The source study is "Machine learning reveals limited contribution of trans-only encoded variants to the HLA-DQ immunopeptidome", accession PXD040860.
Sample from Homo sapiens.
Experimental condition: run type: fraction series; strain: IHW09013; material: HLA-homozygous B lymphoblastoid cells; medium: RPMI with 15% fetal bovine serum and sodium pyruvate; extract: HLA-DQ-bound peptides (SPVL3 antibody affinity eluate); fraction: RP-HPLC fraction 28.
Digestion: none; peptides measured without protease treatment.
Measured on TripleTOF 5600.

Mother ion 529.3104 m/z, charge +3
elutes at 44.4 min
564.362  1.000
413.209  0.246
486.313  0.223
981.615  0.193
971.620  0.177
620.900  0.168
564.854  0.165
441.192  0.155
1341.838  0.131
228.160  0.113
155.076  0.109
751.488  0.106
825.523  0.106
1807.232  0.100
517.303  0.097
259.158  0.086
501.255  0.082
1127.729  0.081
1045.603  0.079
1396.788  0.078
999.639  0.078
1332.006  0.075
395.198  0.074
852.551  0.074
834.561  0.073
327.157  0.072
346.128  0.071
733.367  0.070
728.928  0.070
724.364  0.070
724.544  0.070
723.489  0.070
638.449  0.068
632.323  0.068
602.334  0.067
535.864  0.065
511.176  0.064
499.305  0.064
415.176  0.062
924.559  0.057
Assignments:
mz,ion
346.128,b3
441.192,b4-H2O
486.313,y8^2
535.864,y9^2
564.362,y10^2
564.854,y10^2 isotope
620.900,y11^2
728.928,y13^2
971.620,y8
1127.729,y10
1341.838,y12
Call: EDTIGVLVRLITEK (90%)
Elemental formula: C70H124N18O23 | Monoisotopic mass: 1584.9087 Da | Error: +0.4 ppm | Explained intensity: 47% | Protein match: Tumor necrosis factor receptor superfamily member 19L (RELT, Q969Z4) | Taxon: Homo sapiens | Order not fixed by the main ion series: L7-K14